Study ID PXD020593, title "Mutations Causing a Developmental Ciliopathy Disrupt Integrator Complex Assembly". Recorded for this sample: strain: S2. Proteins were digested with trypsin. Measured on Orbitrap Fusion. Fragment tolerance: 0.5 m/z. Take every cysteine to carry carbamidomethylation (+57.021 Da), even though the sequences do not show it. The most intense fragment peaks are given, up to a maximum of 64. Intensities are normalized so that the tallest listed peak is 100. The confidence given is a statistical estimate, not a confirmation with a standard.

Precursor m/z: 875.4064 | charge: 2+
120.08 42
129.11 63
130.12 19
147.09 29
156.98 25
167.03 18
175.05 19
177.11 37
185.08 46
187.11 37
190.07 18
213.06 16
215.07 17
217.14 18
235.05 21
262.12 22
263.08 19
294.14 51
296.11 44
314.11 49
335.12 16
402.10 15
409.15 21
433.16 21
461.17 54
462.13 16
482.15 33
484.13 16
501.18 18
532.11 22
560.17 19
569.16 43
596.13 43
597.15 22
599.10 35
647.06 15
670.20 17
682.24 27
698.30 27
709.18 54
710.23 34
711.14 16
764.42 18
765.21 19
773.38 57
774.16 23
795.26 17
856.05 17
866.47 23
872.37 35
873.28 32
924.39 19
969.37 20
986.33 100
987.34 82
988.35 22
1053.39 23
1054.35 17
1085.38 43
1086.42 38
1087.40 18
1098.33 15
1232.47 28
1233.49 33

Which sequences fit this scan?
GFPSEFVNYLNFCR, probability 99%

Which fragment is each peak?
immonium F at 120.08 | y1-H2O+ at 156.98 | y1+ at 175.05 | a2+ at 177.11 | y2+ at 335.12 | y3+ at 482.15 | y4+ at 596.13 | y4+ 13C at 597.15 | y5+ at 709.18 | y12-H2O++ or b7+ at 764.42 | y12++ at 773.38 | parent-H2O++ at 866.47 | y6+ at 872.37 | y7+ at 986.33 | y8+ at 1085.38 | y9+ at 1232.47

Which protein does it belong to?
Discs overgrown protein kinase (dco, O76324, Drosophila melanogaster), residues 243 to 256.